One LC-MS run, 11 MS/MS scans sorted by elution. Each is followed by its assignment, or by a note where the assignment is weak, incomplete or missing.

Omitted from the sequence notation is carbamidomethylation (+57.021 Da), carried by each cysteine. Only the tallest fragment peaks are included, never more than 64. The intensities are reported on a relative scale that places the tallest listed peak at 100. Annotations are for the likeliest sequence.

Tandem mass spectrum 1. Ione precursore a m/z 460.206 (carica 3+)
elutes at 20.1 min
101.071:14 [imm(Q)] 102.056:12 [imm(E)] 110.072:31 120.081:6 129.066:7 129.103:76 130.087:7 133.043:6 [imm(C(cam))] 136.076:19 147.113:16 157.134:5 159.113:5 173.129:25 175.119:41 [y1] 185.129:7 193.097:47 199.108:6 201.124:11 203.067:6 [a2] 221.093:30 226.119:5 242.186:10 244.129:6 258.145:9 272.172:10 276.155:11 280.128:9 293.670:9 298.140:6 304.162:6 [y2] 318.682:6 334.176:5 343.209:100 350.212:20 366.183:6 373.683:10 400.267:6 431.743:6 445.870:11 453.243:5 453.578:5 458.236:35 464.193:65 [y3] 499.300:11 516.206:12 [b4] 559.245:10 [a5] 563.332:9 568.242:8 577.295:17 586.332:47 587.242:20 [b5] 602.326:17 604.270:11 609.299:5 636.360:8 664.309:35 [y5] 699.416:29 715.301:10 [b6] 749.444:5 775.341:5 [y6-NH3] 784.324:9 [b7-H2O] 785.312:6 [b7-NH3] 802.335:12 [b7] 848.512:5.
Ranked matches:
#1 DDREAQSICER, 99%
Intensity explained: 26%
Order taken from the database: D1-E4
Probably mixed in: GYLKDPAR, 2+, precursor 460.25. Ions: b2 221.093; b3 334.176; y3 343.209; y4 458.236; b5 577.295; y5 586.332; y6 699.416

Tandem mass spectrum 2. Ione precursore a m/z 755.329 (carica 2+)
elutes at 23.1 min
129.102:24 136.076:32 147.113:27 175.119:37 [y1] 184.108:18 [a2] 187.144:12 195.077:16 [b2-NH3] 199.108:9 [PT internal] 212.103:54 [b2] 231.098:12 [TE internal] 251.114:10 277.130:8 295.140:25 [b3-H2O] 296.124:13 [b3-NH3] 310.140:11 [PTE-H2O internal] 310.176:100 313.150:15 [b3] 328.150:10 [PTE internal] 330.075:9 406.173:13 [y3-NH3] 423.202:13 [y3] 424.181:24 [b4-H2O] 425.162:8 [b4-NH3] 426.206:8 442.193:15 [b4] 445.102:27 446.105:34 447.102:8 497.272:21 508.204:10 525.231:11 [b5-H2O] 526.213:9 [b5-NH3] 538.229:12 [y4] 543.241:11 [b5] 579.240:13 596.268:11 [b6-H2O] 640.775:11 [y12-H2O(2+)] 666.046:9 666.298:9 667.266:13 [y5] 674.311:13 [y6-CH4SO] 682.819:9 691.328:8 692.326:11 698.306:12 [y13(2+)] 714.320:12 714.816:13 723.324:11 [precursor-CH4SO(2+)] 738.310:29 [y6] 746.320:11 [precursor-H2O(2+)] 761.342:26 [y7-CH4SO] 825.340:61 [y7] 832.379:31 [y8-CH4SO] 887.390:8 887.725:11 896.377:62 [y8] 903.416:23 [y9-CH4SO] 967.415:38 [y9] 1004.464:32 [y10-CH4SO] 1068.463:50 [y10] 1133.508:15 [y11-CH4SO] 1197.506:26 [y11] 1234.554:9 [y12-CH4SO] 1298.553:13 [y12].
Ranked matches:
#1 NPTETAASAEDM(+15.99)TR, 99%
Intensity explained: 66%
Order taken from the database: M12-T13

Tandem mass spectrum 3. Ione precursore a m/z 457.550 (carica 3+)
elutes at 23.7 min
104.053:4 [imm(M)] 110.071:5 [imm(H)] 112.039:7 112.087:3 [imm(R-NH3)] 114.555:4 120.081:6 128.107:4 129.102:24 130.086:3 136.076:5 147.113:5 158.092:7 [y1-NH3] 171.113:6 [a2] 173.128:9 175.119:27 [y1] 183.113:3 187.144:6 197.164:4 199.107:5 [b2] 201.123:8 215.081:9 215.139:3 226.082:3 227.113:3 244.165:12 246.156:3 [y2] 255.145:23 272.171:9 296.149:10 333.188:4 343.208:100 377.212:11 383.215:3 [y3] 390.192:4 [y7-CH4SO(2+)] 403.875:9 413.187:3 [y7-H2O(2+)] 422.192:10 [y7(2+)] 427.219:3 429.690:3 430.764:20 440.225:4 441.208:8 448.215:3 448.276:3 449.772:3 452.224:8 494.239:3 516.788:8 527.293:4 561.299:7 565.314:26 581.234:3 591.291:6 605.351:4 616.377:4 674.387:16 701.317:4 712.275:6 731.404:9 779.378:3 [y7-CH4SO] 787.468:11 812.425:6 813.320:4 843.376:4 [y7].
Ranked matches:
#1 TPTLDPDTM(+15.99)HAR, 90%
Intensity explained: 16%
Order taken from the database: T1-P2, T3-D5, P6-M9
Probably mixed in: KLILDSAR, 2+, precursor 458.28. Ions: y3 333.188; y4 448.215; y5 561.299; y6 674.387; y7 787.468

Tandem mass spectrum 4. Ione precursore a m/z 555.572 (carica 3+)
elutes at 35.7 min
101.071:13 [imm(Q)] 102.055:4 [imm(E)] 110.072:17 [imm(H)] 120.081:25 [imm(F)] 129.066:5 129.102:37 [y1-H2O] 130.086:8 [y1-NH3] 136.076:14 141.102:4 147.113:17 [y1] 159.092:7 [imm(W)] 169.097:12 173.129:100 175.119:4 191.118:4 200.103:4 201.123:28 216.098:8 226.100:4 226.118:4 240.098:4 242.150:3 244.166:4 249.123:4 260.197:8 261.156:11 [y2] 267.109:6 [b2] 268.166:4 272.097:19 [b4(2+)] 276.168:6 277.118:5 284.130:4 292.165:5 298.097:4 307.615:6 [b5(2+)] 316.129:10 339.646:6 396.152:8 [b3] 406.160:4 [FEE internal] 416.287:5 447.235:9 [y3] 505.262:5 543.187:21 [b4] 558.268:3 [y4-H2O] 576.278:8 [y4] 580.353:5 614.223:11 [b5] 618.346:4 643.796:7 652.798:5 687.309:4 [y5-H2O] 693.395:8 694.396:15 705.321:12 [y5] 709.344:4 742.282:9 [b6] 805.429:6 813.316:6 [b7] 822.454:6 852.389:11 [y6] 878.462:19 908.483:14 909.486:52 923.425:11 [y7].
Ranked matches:
#1 HEEM(+15.99)AQAFEEWNK, 99%
Intensity explained: 41%
Order taken from the database: H1-E2

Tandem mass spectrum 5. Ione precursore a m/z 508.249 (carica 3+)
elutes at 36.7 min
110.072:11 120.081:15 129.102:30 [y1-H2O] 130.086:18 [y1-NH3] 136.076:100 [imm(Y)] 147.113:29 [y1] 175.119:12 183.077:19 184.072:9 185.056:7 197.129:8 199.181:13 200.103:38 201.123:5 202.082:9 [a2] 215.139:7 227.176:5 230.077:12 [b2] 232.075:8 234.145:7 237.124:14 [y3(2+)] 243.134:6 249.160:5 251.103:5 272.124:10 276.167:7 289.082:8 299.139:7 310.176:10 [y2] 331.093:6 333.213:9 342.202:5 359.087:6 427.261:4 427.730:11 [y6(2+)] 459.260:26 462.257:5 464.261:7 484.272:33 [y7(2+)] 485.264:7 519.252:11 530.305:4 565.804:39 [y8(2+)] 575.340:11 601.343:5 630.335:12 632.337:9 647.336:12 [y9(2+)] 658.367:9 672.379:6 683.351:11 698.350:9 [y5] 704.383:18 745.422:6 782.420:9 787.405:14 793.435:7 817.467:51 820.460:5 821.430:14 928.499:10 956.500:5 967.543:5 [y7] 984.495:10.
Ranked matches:
#1 NDYYIRPQYYK, 99%
Intensity explained: 39%
Order taken from the database: N1-D2, P7-Q8
Probably mixed in: LLDAAGANLR, 2+, precursor 507.29. Ions: y1 175.119; b2 227.176; b3 342.202; y5 530.305; y6 601.343; y7 672.379; y8 787.405

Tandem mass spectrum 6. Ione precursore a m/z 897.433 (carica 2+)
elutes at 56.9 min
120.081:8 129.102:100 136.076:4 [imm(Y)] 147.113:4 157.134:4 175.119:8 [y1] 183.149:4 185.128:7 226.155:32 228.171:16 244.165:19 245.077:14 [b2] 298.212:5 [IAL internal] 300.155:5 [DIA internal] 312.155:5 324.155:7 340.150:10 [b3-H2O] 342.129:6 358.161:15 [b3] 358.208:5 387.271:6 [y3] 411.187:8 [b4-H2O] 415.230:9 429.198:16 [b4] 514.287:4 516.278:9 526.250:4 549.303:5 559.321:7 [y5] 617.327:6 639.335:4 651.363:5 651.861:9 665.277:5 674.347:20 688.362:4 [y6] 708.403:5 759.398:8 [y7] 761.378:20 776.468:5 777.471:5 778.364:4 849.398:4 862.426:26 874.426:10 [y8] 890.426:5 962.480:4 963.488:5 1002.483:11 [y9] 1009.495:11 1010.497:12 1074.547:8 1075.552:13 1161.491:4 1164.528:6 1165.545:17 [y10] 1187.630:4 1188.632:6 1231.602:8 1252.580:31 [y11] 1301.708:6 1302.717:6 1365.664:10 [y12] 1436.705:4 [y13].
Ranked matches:
#1 EDIALSYQDAEGDLVR, 99%
Intensity explained: 29%
Order taken from the database: E1-D2, G12-D13, L14-V15

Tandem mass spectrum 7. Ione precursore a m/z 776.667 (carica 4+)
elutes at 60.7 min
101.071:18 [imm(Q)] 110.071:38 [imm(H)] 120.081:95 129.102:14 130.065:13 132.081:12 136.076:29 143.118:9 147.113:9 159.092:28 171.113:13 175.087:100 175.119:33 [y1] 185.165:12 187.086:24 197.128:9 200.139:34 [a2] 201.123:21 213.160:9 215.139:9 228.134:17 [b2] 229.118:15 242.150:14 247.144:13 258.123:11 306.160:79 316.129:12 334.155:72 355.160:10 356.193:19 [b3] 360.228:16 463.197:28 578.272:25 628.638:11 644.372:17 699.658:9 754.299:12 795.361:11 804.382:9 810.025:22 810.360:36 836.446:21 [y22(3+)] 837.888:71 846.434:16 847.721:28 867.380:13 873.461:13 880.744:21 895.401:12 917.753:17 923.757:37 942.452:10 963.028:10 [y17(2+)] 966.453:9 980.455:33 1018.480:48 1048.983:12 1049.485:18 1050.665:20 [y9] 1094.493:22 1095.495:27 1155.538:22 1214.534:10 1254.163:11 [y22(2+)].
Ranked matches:
#1 NIQLQPEQLDCGAAHLQHPLTILQPLR, 60%
Probably mixed in: FWEVISDEHGIDPTGTYHGDSDLQLDR, 4+, precursor 776.36. Ions: b2 334.155; b3 463.197; y5 644.372; y7 846.434; y9 1018.480; y10 1155.538

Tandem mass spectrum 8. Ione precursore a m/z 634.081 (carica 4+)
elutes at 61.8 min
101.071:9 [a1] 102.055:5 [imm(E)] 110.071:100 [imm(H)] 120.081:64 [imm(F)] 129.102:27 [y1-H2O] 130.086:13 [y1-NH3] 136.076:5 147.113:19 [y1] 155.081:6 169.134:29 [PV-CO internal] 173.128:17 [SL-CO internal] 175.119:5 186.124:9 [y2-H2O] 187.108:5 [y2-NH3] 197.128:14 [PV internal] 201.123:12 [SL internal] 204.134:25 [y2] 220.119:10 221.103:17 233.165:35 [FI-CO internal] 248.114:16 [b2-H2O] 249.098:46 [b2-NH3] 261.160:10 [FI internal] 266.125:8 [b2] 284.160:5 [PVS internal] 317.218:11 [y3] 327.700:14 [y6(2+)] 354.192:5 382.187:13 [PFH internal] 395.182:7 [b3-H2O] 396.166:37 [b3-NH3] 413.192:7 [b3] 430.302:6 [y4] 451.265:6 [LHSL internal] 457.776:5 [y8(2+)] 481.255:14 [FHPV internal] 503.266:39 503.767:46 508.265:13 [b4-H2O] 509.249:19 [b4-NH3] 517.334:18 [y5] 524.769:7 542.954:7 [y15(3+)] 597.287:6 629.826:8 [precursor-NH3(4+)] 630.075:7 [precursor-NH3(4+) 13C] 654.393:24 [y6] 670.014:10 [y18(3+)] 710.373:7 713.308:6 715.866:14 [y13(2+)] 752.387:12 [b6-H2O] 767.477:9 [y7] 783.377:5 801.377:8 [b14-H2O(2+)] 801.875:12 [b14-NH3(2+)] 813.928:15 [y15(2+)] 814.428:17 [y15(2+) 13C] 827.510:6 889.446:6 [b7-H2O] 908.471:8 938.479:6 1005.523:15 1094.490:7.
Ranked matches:
#1 QHFIPFHPVSAENDFLHSLLGK, 99%
Intensity explained: 79%
Order taken from the database: Q1-H2, P5-H7, P8-V9, S10-D14

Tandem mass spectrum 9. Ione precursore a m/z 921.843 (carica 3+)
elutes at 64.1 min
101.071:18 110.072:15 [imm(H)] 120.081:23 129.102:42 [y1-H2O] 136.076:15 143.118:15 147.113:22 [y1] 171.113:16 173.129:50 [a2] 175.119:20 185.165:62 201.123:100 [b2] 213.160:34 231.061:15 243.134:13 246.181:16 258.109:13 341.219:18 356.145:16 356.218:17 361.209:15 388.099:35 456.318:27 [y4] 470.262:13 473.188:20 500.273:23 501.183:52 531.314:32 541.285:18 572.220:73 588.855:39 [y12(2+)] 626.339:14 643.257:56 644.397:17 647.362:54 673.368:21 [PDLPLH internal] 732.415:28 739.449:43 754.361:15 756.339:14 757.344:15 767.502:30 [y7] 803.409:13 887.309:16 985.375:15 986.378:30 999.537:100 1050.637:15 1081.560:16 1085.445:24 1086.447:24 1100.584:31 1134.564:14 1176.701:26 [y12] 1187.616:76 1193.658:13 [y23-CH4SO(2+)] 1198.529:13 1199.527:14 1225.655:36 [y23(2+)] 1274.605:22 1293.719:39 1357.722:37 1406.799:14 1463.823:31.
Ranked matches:
#1 SLIPDLPLHPM(+15.99)DELPGGPTPITPVIK, 60%

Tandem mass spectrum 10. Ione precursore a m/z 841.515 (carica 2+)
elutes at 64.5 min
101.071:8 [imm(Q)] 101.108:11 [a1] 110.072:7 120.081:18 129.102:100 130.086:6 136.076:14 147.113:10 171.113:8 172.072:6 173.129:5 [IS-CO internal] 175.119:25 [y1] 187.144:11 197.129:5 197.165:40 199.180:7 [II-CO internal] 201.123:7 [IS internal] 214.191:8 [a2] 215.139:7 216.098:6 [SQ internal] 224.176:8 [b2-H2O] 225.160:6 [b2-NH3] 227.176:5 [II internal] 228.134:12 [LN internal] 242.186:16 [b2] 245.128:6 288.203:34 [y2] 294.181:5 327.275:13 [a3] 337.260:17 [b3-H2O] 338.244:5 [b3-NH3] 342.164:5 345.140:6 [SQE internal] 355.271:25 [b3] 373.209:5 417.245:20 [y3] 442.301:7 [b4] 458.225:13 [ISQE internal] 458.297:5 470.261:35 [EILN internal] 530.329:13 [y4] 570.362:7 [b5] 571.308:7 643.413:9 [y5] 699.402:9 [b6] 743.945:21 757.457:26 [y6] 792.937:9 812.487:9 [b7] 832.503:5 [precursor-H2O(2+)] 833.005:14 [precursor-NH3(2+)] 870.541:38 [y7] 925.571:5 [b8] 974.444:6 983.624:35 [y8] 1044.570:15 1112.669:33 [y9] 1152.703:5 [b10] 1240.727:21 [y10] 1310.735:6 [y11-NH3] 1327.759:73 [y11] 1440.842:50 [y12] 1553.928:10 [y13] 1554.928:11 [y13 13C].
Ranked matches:
#1 KIISQEILNLIELR, 99%
Intensity explained: 68%
Order taken from the database: none

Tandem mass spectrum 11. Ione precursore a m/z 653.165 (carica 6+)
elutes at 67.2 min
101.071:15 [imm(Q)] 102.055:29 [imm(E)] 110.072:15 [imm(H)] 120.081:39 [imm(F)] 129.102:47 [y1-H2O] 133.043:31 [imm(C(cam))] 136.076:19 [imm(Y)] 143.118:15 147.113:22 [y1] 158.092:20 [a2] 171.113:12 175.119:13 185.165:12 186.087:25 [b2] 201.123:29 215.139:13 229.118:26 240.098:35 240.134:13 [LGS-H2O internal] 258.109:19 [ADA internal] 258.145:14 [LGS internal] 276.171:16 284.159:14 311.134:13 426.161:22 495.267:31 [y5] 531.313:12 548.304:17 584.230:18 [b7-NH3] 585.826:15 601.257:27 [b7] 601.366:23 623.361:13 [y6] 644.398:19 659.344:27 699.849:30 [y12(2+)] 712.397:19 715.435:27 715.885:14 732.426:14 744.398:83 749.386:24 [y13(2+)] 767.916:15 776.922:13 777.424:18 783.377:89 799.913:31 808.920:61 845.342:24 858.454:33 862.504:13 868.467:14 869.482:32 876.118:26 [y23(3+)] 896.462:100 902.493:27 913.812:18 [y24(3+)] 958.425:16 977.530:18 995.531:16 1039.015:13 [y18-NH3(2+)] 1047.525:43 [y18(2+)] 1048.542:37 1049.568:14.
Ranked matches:
#1 NADASAALCSTLLGSIFKPLEQEVAQEFYHKPGGHK, 90%
Intensity explained: 34%
Order taken from the database: N1-A2, D3-A7, L8-L12, G14-K18, P19-E23, A25-H30, P32-H35
Probably mixed in: VIHDNFGIVEGLM(+15.99)TTVHAITATQK, 4+, precursor 653.59. Ions: y5 548.304; y7 732.426; b7 783.377; y8 869.482; b8 896.462; b9 995.531

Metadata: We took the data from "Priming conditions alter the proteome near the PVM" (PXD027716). The analysed material came from Mus musculus. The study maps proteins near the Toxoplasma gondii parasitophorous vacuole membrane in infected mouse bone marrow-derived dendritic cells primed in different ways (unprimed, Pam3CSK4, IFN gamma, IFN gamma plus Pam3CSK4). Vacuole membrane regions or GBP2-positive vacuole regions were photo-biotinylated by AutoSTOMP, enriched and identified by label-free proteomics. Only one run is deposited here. Sample details: strain: T. gondii ME49 expressing GFP and luciferase; material: bone marrow-derived dendritic cells; treatment: Toxoplasma gondii infection; time: 2 h post-infection. Digestion: trypsin. Acquired on Q Exactive HF with HCD.